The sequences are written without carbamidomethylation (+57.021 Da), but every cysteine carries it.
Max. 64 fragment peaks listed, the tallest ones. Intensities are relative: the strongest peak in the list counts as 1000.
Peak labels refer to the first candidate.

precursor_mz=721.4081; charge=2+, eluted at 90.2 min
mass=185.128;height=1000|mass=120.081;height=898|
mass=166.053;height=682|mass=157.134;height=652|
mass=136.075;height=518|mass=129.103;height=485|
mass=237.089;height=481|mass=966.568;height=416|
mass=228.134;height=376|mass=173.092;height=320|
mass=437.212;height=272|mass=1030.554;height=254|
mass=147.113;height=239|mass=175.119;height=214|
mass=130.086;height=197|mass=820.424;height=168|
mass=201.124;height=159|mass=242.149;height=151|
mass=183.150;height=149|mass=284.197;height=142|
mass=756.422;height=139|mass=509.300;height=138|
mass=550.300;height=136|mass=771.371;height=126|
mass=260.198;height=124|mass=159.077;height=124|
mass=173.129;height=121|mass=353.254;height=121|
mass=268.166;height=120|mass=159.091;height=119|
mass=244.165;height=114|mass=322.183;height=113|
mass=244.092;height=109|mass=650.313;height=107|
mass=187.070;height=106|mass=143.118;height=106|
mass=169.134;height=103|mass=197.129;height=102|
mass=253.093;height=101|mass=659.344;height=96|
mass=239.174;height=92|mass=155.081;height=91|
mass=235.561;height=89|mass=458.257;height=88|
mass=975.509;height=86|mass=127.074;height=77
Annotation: {"147.113": "y1", "260.198": "y2", "650.313": "y5", "820.424": "y7", "1030.554": "y9", "185.128": "b2", "284.197": "b3", "509.300": "b5", "129.103": "y1-H2O", "130.086": "y1-NH3", "756.422": "y7-CH4SO", "458.257": "y8-H2O 2+", "157.134": "a2", "268.166": "PLG internal"}
Likeliest peptide: ALVQPLGIQM[Oxidation]DLK
Estimated confidence: firm
Alternative assignments: none close
Modified residues: oxidation on M10
Calculated monoisotopic mass: 1440.8010 Da
Intensity explained: 36%
Protein: Nickel/di-oligopepetide ABC transporter, substrate-binding protein (yntA, B4EXB5)
Precursor neutral mass: 1440.802 Da

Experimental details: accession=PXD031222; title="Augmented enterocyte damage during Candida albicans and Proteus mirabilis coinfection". Species in the dataset: Candida albicans and Proteus mirabilis HI4320. Sample conditions: strain: HI4320; medium: KBM cell culture medium; treatment: none (unconditioned medium); time: 5 h. Proteolysis: trypsin. Tandem mass spectra were obtained on Q Exactive HF.